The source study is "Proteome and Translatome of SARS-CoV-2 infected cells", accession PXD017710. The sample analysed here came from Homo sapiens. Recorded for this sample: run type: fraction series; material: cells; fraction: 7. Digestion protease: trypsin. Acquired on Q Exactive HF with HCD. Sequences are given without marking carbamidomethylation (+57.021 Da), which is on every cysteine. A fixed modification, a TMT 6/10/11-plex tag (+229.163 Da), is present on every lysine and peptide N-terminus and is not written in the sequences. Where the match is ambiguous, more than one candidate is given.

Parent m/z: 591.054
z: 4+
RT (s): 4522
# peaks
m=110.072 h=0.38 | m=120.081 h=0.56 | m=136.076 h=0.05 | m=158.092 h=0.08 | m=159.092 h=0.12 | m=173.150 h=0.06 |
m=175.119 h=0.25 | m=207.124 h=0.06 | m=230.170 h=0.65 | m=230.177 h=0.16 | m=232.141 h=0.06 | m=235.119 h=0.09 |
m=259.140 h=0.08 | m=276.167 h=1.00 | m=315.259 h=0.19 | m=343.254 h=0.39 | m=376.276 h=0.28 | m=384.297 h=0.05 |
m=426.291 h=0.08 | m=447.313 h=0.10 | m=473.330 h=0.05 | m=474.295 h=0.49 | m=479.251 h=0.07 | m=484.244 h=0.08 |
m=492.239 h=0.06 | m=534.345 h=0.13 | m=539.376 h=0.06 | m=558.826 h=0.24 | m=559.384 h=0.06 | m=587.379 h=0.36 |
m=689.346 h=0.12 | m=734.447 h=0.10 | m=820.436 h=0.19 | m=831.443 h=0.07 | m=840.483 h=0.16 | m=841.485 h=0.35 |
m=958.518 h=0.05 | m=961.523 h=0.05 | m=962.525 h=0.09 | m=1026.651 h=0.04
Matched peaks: y1 +K = 376.28; y2 +A = 447.31; y3 +S = 534.35; y6 +GND = 820.44; y7++ +H = 479.25; b1 +I = 343.25; b2 +M = 474.30; b3 +L = 587.38; b4 +F = 734.45; a1 = 315.26; a3 = 559.38; internal-PH-CO = 207.12; internal-PH = 235.12; H immonium = 110.07; F immonium = 120.08; tag ion = 230.17
Likeliest peptide: IMLFTNEDNPHGNDSAK (prob. 99%)
Mods: only the fixed ones
Molecular formula: C96[13C]8H163N25[15N]2O33S
Theoretical neutral mass: 2360.1836 Da
Backbone bonds with an ion: 9 of 16
Source protein: X-ray repair cross-complementing protein 6 (XRCC6, P12956)
Organism: Homo sapiens
Observed mass: 2360.187 Da